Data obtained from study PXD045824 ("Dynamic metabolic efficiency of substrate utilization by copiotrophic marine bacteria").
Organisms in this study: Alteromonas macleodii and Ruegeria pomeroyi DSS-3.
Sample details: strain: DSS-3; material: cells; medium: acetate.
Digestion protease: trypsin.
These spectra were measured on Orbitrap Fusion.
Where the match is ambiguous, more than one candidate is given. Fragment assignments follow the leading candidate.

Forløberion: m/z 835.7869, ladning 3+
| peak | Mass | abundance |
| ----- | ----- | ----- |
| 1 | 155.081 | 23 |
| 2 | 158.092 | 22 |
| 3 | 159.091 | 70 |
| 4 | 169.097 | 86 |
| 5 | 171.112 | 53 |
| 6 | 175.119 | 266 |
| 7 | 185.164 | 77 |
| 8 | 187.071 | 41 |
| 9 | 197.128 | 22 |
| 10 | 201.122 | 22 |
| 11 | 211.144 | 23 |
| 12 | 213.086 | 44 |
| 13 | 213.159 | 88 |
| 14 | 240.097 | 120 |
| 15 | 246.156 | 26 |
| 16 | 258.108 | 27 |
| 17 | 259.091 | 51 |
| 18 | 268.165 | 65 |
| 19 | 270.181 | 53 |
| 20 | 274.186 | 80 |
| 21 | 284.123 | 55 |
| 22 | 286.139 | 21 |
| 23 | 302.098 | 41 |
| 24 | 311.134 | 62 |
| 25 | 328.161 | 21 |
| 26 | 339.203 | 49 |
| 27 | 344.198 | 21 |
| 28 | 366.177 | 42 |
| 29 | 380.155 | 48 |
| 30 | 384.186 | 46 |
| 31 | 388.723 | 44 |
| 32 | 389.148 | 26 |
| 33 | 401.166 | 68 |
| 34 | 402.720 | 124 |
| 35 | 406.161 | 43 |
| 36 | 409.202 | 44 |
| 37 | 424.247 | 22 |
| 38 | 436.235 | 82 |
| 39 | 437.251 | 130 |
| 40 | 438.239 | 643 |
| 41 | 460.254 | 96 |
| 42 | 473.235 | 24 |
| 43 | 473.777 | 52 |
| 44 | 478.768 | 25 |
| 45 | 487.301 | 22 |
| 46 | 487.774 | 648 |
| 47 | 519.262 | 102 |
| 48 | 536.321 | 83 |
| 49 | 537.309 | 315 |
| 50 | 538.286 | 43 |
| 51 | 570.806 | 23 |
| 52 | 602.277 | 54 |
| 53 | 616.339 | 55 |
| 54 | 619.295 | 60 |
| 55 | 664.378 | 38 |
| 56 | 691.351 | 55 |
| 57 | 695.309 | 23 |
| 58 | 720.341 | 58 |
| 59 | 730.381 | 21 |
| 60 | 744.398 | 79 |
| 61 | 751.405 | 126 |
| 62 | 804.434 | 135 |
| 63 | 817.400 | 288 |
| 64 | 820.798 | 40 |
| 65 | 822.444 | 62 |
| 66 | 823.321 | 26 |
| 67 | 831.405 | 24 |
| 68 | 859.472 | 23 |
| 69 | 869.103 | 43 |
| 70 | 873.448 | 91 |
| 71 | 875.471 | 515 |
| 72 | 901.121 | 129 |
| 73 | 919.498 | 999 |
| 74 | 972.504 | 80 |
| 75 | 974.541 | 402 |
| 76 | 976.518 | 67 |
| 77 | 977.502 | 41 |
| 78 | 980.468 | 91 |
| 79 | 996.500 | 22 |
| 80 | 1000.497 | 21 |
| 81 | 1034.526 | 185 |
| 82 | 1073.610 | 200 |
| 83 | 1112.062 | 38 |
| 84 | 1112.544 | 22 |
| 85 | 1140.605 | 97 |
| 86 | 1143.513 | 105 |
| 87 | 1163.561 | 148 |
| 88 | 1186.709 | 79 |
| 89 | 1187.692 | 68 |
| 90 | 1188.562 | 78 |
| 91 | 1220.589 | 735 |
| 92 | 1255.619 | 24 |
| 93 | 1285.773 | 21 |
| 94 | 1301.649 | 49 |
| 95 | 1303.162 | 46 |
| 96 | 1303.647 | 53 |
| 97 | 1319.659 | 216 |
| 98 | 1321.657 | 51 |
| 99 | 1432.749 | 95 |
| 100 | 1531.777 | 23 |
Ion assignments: 175.119: y1+, 274.186: y2+, 437.251: y3+, 536.321: y4+, 664.378: y5+, 751.405: y6+, 822.444: y7+, 919.498: y8+, 460.254: y8++, 1034.526: y9+, 1163.561: y10+, 1220.589: y11+, 1319.659: y12+, 1432.749: y13+, 436.235: b5+, 691.351: b8+, 804.434: b9+, 402.720: b9++, 875.471: b10+, 438.239: b10++, 974.541: b11+, 487.774: b11++, 1073.610: b12+, 537.309: b12++, 1285.773: b14+, 158.092: y1-NH3+, 1301.649: y12-H2O+, 519.262: b6-H2O+, 478.768: b11-H2O++, 976.518: b21-H2O++, 155.081: int(PG), 169.097: int(PA), 171.112: int(GI), 185.164: int(VL-CO), 187.071: int(GE), 213.086: int(DP), 213.159: int(VL), 268.165: int(PGL), 270.181: int(AVV), 284.123: int(DPA), 286.139: int(VGE), 302.098: int(GED), 339.203: int(PGLA), 384.186: int(PASQ), 401.166: int(VGED)
Interpretation: AGHGITPGLAVVLVGEDPASQVYVR
Chance of being right: 0.99
Modifications: none; Monoisotopic mass: 2504.3387 Da; Precursor error: +0.1 ppm; Share of listed intensity explained: 72%; Cleavages seen: 18 of 24; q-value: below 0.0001; Source protein: Bifunctional protein FolD 1/3 (folD1, Q5LNV2); Location: 28-52; Organism: Ruegeria pomeroyi; Residues whose order the peaks leave open: A1-I5, T6-G8